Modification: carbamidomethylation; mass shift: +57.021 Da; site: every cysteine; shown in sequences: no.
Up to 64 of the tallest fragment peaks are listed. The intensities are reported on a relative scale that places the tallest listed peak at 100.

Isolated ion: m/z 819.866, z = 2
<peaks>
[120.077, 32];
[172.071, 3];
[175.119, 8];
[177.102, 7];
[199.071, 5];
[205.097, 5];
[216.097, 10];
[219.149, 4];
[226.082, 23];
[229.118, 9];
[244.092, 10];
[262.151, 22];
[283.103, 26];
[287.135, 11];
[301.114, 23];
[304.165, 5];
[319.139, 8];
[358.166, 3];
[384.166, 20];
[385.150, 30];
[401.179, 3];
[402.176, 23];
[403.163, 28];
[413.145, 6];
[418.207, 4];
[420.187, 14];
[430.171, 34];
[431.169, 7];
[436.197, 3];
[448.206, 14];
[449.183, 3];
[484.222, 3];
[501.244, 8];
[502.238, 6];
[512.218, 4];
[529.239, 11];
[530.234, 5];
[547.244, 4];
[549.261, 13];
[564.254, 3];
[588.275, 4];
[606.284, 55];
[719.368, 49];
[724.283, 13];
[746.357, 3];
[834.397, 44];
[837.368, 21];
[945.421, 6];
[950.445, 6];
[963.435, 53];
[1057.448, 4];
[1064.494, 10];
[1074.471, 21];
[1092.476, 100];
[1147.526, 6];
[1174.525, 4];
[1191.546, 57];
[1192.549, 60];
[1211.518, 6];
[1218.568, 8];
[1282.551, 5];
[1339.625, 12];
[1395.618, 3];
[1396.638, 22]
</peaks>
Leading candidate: ENGFVEEDLGTGESR
Reliability: near certain, 99%
Share of listed intensity explained: 66% | Bonds covered: 11 of 14 | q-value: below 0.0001 | From protein: Uncharacterized protein (SMACR_06038, A0A8S8ZFW5) | Residues: 245-259 | Taxon: Sordaria macrospora
Marked peaks:
* 1092.476 = y10
* 1192.549 = y11 M+1
* 1191.546 = y11
* 606.284 = y6
* 963.435 = y9
* 719.368 = y7
* 834.397 = y8
* 430.171 = b4-H2O
* 283.103 = b3-H2O
* 301.114 = b3
* 226.082 = b2-H2O
* 262.151 = y2
* 1074.471 = y10-H2O
* 549.261 = y5
* 529.239 = b5-H2O
* 216.097 = a2
* 244.092 = b2
* 229.118 = internal VE
* 175.119 = y1
* 319.139 = internal NGF
* 177.102 = internal GF-CO
* 945.421 = y9-H2O
* 205.097 = internal GF
* 304.165 = internal GFV
* 1174.525 = y11-NH3
* 547.244 = b5
* 588.275 = y6-H2O
* 418.207 = internal NGFV
* 172.071 = internal NG

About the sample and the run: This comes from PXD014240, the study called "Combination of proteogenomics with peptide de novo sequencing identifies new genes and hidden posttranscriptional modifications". Sample from Sordaria macrospora. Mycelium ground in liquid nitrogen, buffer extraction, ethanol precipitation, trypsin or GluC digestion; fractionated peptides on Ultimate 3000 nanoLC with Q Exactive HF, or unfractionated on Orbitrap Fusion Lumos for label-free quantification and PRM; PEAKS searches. Sample conditions: strain: R19027 (wild type); genotype: wild type; genome: PRJNA391581; material: mycelium; time: 7 days; medium: BMM liquid medium; method: trypsin digestion, pH 8. The protein sample was treated with trypsin for digestion.